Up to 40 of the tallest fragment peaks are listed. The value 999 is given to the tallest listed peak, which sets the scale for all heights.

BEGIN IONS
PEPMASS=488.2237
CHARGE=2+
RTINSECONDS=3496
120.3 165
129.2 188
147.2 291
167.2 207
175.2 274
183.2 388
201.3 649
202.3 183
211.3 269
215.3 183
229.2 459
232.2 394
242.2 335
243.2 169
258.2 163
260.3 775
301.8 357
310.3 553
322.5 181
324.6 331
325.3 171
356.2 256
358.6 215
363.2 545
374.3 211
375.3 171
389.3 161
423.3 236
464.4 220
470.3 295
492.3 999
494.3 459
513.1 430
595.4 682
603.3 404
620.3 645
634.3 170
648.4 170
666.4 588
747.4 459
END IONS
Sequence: [Gln->pyro-Glu]-QMLQEMGR
Reliability: secure, 99%
Next best: -
PTMs: cyclisation to pyroglutamate on the N-terminus
Elemental formula: C39H66N12O13S2
Bond coverage: 5 of 7
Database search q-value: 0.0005
Observed mass: 974.433 Da
Interpreted peaks: [(175.2, "y(1)"), (232.2, "y(2)"), (363.2, "y(3)"), (492.3, "y(4)"), (620.3, "y(5)"), (356.2, "b(3)")]

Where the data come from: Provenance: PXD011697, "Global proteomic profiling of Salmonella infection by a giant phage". The specimen is from Salmonella phage SPN3US. The sample: material: cells; medium: M9CA medium with glucose. Digest: trypsin. Measurements were performed with Orbitrap Fusion Lumos as the instrument. Low-resolution MS/MS; allow 0.5 m/z on fragment masses.